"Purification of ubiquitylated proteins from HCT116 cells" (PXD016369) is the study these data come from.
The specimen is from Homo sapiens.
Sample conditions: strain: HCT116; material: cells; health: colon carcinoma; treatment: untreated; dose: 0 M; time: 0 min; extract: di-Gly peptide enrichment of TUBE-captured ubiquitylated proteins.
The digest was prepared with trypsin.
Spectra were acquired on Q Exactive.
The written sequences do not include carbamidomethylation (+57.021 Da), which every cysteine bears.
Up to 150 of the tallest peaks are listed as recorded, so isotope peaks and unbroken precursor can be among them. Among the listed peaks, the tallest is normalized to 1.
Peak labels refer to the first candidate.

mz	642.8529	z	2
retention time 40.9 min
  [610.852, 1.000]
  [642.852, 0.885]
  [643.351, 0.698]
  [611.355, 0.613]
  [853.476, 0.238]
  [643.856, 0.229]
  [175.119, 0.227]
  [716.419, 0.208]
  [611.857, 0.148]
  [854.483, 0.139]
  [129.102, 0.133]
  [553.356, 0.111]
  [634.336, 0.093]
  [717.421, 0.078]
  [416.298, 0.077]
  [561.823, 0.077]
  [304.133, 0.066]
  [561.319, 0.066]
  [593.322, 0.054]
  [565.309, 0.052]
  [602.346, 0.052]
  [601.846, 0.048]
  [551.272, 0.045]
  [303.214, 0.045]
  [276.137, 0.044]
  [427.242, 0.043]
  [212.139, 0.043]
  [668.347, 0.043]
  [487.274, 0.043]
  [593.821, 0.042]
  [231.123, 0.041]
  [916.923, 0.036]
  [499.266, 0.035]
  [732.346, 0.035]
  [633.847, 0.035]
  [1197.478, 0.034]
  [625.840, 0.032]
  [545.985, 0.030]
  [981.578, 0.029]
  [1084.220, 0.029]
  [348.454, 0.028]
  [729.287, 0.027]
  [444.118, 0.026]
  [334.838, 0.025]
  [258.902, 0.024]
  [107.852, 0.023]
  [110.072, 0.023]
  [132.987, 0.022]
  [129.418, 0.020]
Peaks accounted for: 175.119 y1, 303.214 y2, 416.298 y3, 553.356 y4, 716.419 y5, 853.476 y6, 427.242 y6 2+, 981.578 y7, 593.322 y9 2+, 304.133 b3, 732.346 b6, 561.319 y9-CH4SO 2+, 551.272 b5-H2O, 668.347 b6-CH4SO, 129.102 a2, 276.137 a3, 610.852 p-CH4SO 2+, 633.847 p-H2O 2+, 634.336 p-NH3 2+, 642.852 p 2+, 110.072 imm. H, 561.823 y9-CH4SO 2+ M+1, 593.821 y9 2+ M+1, 611.355 p-CH4SO 2+ M+1, 611.857 p-CH4SO 2+ M+2, 643.351 p 2+ M+1, 643.856 p 2+ M+2, 717.421 y5 M+1, 854.483 y6 M+1
Best match: VGM[Oxidation]KHYHLKR
Confidence: 0.99
Molecular formula: C57H93N19O13S
Calculated mass: 1283.6921 Da
Precursor error: -0.7 ppm
Share of listed intensity explained: 89%